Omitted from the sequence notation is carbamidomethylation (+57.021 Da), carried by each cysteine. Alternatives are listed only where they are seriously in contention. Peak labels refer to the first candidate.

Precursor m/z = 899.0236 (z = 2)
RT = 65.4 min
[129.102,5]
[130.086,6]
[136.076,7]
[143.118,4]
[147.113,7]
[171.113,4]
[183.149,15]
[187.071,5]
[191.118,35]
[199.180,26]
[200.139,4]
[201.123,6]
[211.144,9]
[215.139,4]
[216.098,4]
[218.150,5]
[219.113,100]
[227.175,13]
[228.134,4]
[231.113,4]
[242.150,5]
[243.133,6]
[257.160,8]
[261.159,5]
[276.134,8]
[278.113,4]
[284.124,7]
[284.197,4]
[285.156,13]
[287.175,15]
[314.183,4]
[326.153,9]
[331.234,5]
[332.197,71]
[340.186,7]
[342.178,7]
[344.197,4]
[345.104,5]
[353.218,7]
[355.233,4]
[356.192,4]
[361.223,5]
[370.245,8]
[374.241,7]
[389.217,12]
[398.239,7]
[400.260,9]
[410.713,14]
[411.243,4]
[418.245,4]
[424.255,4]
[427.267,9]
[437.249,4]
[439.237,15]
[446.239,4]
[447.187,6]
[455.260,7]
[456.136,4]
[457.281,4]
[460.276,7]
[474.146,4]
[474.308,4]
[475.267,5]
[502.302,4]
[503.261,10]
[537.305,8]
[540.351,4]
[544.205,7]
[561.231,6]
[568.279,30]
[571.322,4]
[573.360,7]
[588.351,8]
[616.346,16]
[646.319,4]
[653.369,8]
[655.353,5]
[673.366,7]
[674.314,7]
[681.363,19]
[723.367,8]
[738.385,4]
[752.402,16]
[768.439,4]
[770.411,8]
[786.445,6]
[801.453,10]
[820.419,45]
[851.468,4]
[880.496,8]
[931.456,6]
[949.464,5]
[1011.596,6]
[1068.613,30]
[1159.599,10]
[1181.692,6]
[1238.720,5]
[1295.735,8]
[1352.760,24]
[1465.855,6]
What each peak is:
* 147.113 = y(1) +K
* 218.150 = y(2) +A
* 331.234 = y(3) +L
* 460.276 = y(4) +E
* 573.360 = y(5) +L
* 801.453 = y(7) +PM
* 1011.596 = y(9) +IP
* 1068.613 = y(10) +G
* 1181.692 = y(11) +I
* 1238.720 = y(12) +G
* 1295.735 = y(13) +G
* 1352.760 = y(14) +G
* 1465.855 = y(15) +I
* 219.113 = b(2) +AF
* 332.197 = b(3) +L
* 502.302 = b(5) +IG
* 616.346 = b(7) +GG
* 786.445 = b(9) +IG
* 129.102 = y(1)-H2O
* 130.086 = y(1)-NH3
* 200.139 = y(2)-H2O
* 201.123 = y(2)-NH3
* 880.496 = y(8)-H2O
* 314.183 = b(3)-H2O
* 427.267 = b(4)-H2O
* 768.439 = b(9)-H2O
* 191.118 = a(2)
* 474.308 = a(5)
* 588.351 = a(7)
* 228.134 = IGG internal
* 284.197 = LIG internal
* 285.156 = IGGG internal
* 326.153 = PPM internal
* 374.241 = FLI internal
* 439.237 = IPPM internal
* 568.279 = PPMLE internal
* 655.353 = PMLELA internal
* 681.363 = PPMLEL internal
Putative peptide: AFLIGGGIGIPPMLELAK
Match probability: 99%
Modified residues: none
Chemical formula: C85H141N19O21S
Calculated mass: 1796.0270 Da
Error: +3.1 ppm
Cleavages seen: 14 of 17
From protein: Dihydroorotate dehydrogenase B (NAD(+)), electron transfer subunit (pyrK, C7G706)
Protein positions: 111-128
Taxon: Roseburia intestinalis
Precursor neutral mass: 1796.033 Da
Order taken from the database: A1-F2, I10-P11, P12-M13

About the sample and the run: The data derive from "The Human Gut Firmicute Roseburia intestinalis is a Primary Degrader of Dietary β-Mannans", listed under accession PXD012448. Sample organism: Roseburia intestinalis L1-82. Digested with trypsin. For these measurements the instrument was Q Exactive and fragmentation was done by HCD.